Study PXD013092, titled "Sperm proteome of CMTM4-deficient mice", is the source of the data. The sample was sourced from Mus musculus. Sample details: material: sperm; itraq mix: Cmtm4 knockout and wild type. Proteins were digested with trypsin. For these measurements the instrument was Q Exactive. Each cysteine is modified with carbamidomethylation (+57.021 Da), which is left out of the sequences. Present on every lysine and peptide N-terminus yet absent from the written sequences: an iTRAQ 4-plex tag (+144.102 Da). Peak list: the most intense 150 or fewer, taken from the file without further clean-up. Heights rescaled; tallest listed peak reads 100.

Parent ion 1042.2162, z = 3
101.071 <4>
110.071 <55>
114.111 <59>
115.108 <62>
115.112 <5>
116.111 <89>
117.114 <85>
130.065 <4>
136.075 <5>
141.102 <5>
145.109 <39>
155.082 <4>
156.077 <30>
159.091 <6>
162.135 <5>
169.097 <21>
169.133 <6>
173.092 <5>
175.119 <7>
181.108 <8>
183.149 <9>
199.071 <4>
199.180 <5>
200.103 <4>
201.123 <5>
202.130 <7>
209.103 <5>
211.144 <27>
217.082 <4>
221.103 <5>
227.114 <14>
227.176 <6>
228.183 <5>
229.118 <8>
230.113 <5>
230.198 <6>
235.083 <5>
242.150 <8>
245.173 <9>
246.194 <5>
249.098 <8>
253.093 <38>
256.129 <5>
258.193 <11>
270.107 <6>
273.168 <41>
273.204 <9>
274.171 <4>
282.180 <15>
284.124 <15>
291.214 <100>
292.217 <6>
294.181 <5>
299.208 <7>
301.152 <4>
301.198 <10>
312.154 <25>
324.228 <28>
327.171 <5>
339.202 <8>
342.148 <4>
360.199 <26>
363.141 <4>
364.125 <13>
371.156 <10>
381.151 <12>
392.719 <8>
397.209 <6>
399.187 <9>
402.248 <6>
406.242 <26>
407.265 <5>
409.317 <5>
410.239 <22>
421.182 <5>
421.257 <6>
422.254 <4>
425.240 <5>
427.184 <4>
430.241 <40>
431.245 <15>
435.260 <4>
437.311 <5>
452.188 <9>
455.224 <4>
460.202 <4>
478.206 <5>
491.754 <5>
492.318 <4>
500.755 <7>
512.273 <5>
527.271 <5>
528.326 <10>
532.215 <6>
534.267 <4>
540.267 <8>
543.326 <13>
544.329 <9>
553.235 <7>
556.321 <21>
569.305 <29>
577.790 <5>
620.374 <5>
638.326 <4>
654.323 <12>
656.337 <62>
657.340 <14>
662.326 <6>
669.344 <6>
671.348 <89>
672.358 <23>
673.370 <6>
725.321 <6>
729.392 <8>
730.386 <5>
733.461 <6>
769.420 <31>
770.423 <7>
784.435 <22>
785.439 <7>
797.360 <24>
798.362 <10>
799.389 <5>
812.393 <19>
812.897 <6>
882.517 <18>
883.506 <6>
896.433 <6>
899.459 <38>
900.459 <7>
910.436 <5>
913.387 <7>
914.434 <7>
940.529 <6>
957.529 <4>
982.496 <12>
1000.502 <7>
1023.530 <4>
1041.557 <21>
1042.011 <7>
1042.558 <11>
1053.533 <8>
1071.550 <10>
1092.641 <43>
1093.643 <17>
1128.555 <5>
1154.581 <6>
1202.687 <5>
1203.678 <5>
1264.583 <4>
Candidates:
1. QSPVDIDTATAQHDPALQPLLISYDK	99%
Modifications: only the fixed ones
Monoisotopic mass: 3123.6332 Da
Matched intensity: 71%
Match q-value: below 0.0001
Neutral mass: 3123.627 Da
Order not shown by the fragments: P3-V4, T10-D14, P15-A16, L17-Q18, P19-L21
Marked peaks:
291.21 y1
406.24 y2
569.31 y3
656.34 y4
769.42 y5
1092.64 y8
273.17 b1
360.20 b2
556.32 b4
671.35 b5
784.44 b6
899.46 b7
1000.50 b8
1071.55 b9
812.39 b14^2+
896.43 b16^2+
273.20 y1-H2O
638.33 y4-H2O
1202.69 y9-H2O
654.32 b5-NH3
982.50 b8-H2O
1053.53 b9-H2O
1154.58 b10-H2O
245.17 a1
528.33 a4
141.10 int(PA-CO)
155.08 int(TA-H2O)
169.10 int(PA)
173.09 int(TA)
183.15 int(PL-CO)
199.07 int(DT-H2O)
199.18 int(LL-CO)
200.10 int(AQ)
201.12 int(IS)
211.14 int(PL)
217.08 int(DT)
227.18 int(LL)
229.12 int(DI)
242.15 int(LQ)
253.09 int(HD)
282.18 int(PAL)
284.12 int(DPA)
301.15 int(TAQ)
312.15 int(PVD)
324.23 int(PLL)
339.20 int(LQP)
381.15 int(QHD)
397.21 int(DPAL)
399.19 int(SPVD)
410.24 int(PALQ)
421.18 int(HDPA)
425.24 int(PVDI)
437.31 int(PLLI)
452.19 int(AQHD)
478.21 int(QHDP)
540.27 int(PVDID)
620.37 int(PALQPL)
101.07 imm Q
110.07 imm H
136.08 imm Y
145.11 intact tag
114.11 reporter ion
115.11 reporter ion
115.11 reporter ion
116.11 reporter ion
117.11 reporter ion
274.17 b1 isotope
292.22 y1 isotope
657.34 y4 isotope
770.42 y5 isotope
785.44 b6 isotope
812.90 b14^2+ isotope
900.46 b7 isotope
1093.64 y8 isotope